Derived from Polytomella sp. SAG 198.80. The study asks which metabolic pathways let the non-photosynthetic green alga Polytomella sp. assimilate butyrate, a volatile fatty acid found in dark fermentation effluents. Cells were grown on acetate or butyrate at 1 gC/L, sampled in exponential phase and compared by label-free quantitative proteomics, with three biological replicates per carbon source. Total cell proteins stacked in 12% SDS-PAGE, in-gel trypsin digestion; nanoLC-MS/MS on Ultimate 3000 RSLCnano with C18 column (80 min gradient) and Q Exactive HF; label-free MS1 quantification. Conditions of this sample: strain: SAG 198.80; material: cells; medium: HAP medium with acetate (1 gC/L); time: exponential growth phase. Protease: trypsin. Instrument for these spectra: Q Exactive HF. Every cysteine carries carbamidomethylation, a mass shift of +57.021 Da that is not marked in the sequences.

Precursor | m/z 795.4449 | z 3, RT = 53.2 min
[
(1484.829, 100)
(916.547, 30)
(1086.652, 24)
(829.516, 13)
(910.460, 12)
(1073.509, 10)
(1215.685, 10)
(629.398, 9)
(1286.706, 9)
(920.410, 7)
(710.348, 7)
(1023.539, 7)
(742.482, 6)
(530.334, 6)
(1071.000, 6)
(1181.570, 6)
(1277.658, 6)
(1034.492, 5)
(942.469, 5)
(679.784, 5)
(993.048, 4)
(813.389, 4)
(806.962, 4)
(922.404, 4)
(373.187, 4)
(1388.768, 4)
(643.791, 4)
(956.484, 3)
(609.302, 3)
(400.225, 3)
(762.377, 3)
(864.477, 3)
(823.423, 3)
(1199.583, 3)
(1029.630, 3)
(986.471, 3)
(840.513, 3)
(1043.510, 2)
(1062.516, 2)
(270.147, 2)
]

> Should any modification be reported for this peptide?
None to report.

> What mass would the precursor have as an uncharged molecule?
Subtract 1.00728 from the m/z and multiply the result by 3: 2383.313 Da.

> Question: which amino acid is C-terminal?
The residue is arginine (R).

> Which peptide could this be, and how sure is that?
ALQSPFQKPTAEGLSSLVLELR
Estimated confidence: confident

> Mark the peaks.
530.334  y(4)
629.398  y(5)
742.482  y(6)
829.516  y(7)
916.547  y(8)
1029.630  y(9)
1086.652  y(10)
1215.685  y(11)
1484.829  y(14)
806.962  y(15)²⁺
993.048  y(18)²⁺
400.225  b(4)
270.147  int PTA
373.187  int PFQ

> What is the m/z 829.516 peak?
m/z: 829.516 | Ion: y(7) | Description: the last 7 residues (SLVLELR), charge 1+

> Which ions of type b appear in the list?
b4.

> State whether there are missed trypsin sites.
Count: 0.